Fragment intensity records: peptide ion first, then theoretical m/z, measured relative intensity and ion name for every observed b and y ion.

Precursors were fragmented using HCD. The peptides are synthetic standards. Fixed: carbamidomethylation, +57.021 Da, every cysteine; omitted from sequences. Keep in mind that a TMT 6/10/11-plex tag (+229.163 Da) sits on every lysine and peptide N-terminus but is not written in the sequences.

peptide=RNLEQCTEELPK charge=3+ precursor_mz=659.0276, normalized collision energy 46
193.64 = 6 b1^2+
237.17 = 13 y2^2+
250.66 = 9 b2^2+
293.71 = 4 y3^2+
307.20 = 3 b3^2+
358.23 = 7 y4^2+
371.72 = 19 b4^2+
376.28 = 50 y1
386.27 = 9 b1
435.75 = 11 b5^2+
473.33 = 100 y2
500.31 = 5 b2
515.77 = 7 b6^2+
553.29 = 5 y7^2+
566.29 = 5 b7^2+
586.41 = 7 y3
613.40 = 5 b3
617.32 = 5 y8^2+
630.81 = 11 b8^2+
681.84 = 2 y9^2+
695.34 = 2 b9^2+
715.46 = 7 y4
742.44 = 19 b4
844.50 = 3 y5
870.50 = 8 b5
1105.58 = 2 y7
1131.58 = 2 b7
1233.63 = 5 y8
1260.62 = 4 b8
1362.68 = 6 y9
1389.66 = 5 b9
1475.76 = 1 y10

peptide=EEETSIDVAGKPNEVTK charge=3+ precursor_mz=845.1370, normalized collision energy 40
359.21 = 37 b1
376.28 = 62 y1
477.32 = 56 y2
488.26 = 33 b2
576.39 = 29 y3
617.30 = 31 b3
637.40 = 8 y7^2+
665.91 = 8 y8^2+
701.43 = 10 y9^2+
705.43 = 17 y4
718.35 = 23 b4
750.96 = 20 y10^2+
805.38 = 37 b5
808.47 = 5 y11^2+
809.44 = 22 b11^2+
819.48 = 11 y5
914.99 = 4 b13^2+
916.53 = 100 y6
918.46 = 20 b6
959.06 = 3 y14^2+
1033.49 = 95 b7
1132.56 = 21 b8
1203.59 = 17 b9
1260.62 = 10 b10
1401.85 = 5 y9

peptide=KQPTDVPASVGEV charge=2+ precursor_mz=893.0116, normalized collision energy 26
247.13 = 2 y2
304.15 = 5 y3
403.22 = 3 y4
490.25 = 4 y5
564.34 = 51 b6^2+
587.43 = 8 b1
612.87 = 11 b7^2+
648.39 = 29 b8^2+
658.34 = 54 y7
691.91 = 60 b9^2+
715.49 = 12 b2
741.44 = 68 b10^2+
757.41 = 22 y8
769.95 = 32 b11^2+
834.47 = 100 b12^2+
913.59 = 3 b4
1028.61 = 32 b5
1070.54 = 4 y11
1127.68 = 41 b6
1295.77 = 4 b8
1382.80 = 3 b9

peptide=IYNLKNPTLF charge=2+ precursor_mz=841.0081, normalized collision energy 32
279.17 = 3 y2
343.25 = 27 b1
477.27 = 9 y4
506.32 = 13 b2
545.85 = 21 b5^2+
591.31 = 3 y5
602.88 = 75 b6^2+
620.36 = 14 b3
651.40 = 10 b7^2+
701.93 = 100 b8^2+
733.44 = 12 b4
758.47 = 89 b9^2+
948.57 = 13 y6
1061.66 = 6 y7
1090.70 = 9 b5
1175.70 = 9 y8
1204.75 = 17 b6
1338.76 = 24 y9

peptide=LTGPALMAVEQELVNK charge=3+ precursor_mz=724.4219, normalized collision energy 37
343.25 = 12 b1
376.28 = 44 y1
444.30 = 4 b2
490.32 = 91 y2
501.32 = 5 b3
589.39 = 60 y3
669.41 = 49 b5
702.47 = 34 y4
782.50 = 100 b6
831.51 = 23 y5
913.54 = 37 b7
959.57 = 13 y6
984.57 = 56 b8
1083.64 = 25 b9
1088.61 = 13 y7
1187.68 = 3 y8
1212.69 = 19 b10
1340.74 = 3 b11